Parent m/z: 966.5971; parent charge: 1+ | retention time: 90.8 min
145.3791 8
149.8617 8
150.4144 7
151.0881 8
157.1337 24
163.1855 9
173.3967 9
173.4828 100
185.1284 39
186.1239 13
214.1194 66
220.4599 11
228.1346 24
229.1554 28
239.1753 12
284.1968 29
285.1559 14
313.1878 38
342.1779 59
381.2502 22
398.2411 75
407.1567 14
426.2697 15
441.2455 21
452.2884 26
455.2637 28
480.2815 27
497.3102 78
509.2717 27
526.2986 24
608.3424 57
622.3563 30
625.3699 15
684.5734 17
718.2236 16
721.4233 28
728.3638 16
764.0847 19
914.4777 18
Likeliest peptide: ALVNVQIPL
Est. probability: 0.99
PTMs: none
Chemical formula: C45H79N11O12
Calculated mass: 965.5910 Da
Share of listed intensity explained: 54%
Protein: Mitochondrial potassium channel ATP-binding subunit (ABCB8, Q9NUT2)
Taxon: Homo sapiens
Observed mass: 965.590 Da
Order taken from the database: A1-L2, P8-L9
Identified fragments:
229.1554: y2
185.1284: b2
284.1968: b3
398.2411: b4
497.3102: b5
625.3699: b6
452.2884: y4-H2O
480.2815: b5-NH3
608.3424: b6-NH3
721.4233: b7-NH3
157.1337: a2
313.1878: int(VNV)
342.1779: int(NVQ)
426.2697: int(LVNV)
441.2455: int(VNVQ)
455.2637: int(NVQI)

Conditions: Organism: Homo sapiens. Sample conditions: run type: fraction series; strain: SK-N-MC expressing HLA-A*02:01; material: cells; health: Ewing sarcoma; treatment: untreated; extract: HLA class I peptides (bb7.2 immunoprecipitation); fraction: 10. These peptides were analyzed without prior protease digestion. The instrument in this experiment was Orbitrap Fusion.